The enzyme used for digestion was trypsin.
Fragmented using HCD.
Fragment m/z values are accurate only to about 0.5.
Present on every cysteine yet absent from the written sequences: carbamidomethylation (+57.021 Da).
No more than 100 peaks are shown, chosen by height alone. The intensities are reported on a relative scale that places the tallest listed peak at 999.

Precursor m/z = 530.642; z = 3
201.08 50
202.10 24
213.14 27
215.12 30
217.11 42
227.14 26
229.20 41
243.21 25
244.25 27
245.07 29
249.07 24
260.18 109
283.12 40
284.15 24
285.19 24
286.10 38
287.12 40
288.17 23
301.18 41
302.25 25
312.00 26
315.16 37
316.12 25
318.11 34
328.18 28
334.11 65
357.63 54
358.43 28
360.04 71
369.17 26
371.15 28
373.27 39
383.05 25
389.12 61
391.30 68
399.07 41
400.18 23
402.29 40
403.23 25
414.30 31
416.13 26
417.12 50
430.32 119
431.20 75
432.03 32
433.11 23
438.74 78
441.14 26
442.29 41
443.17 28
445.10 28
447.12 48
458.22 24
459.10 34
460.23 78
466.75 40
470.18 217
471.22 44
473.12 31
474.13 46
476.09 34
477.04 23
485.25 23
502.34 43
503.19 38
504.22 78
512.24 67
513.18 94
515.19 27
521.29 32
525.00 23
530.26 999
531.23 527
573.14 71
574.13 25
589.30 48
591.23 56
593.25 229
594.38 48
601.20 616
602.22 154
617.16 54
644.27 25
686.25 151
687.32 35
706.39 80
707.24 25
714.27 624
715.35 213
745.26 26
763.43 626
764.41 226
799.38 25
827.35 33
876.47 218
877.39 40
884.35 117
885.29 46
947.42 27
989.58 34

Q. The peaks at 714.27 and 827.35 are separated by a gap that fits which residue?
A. They sit 113.08 apart, and that matches leucine or isoleucine (L/I) (residue mass 113.08).

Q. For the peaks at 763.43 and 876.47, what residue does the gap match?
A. Peak-to-peak difference 113.04; matches leucine or isoleucine (L/I), residue mass 113.08.

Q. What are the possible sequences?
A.
1) RSPEMLLGIYGILK 99%

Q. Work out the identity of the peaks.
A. 260.18 y2, 430.32 y4, 593.25 y5, 706.39 y6, 763.43 y7, 876.47 y8, 438.74 y8++, 989.58 y9, 470.18 b4, 601.20 b5, 714.27 b6, 357.63 b6++, 827.35 b7, 884.35 b8, 471.22 b4 13C, 594.38 y5 13C, 602.22 b5 13C, 707.24 y6 13C, 715.35 b6 13C, 764.41 y7 13C, 877.39 y8 13C, 885.29 b8 13C

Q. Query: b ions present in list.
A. b4, b5, b6, b7 and b8.

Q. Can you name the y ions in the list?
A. y2, y4, y5, y6, y7, y8 and y9.

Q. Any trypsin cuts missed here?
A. The sequence shows 1: after R1.

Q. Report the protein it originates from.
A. Plipastatin synthase subunit D (ppsD, P94459), residues 1553 to 1566.